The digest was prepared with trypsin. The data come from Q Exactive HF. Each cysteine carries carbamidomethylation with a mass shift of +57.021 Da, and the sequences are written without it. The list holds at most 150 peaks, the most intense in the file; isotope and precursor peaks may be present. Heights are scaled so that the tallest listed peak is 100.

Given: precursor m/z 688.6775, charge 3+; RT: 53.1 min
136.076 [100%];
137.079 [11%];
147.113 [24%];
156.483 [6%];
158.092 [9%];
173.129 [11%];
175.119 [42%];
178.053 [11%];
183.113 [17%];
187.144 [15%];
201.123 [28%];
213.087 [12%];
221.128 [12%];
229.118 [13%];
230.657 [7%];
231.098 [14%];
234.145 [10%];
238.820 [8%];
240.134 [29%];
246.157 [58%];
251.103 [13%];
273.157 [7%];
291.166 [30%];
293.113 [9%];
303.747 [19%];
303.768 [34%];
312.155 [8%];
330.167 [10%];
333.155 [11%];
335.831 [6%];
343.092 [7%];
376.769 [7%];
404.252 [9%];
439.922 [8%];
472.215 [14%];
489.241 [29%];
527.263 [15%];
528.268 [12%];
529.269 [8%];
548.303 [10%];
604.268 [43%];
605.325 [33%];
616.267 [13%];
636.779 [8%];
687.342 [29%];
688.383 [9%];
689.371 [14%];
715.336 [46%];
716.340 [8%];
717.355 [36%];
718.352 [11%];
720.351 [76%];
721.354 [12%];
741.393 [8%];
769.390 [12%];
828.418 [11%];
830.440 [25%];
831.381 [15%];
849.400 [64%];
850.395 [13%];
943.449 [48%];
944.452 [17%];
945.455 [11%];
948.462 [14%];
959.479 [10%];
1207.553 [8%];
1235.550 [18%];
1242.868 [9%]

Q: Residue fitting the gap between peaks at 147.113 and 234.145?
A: Observed difference: 87.032. Matching residue: serine (S). Residue mass: 87.032.

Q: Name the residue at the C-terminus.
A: K = lysine.

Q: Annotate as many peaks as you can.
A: [(147.113, "y1"), (234.145, "y2"), (291.166, "y3"), (404.252, "y4"), (548.303, "y6"), (605.325, "y7"), (720.351, "y8"), (849.400, "y9"), (948.462, "y10"), (769.390, "y15(2+)"), (273.157, "y3-H2O"), (831.381, "y9-H2O"), (959.479, "y19-NH3(2+)"), (240.134, "b2-H2O"), (312.155, "int VTE-H2O"), (330.167, "int VTE"), (721.354, "y8 iso1")]

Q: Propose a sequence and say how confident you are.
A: EKGPDFLVTEVEN[Deamidated]GGSLGSK
Reliability: 0.99

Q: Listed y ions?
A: y1, y2, y3, y4, y6, y7, y8, y9, y10 and y15.

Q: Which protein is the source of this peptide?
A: Pyruvate kinase (PKM, A0A3Q2I196), residues 253 to 272.

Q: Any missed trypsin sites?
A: The enzyme failed to cut after K2, giving a count of 1.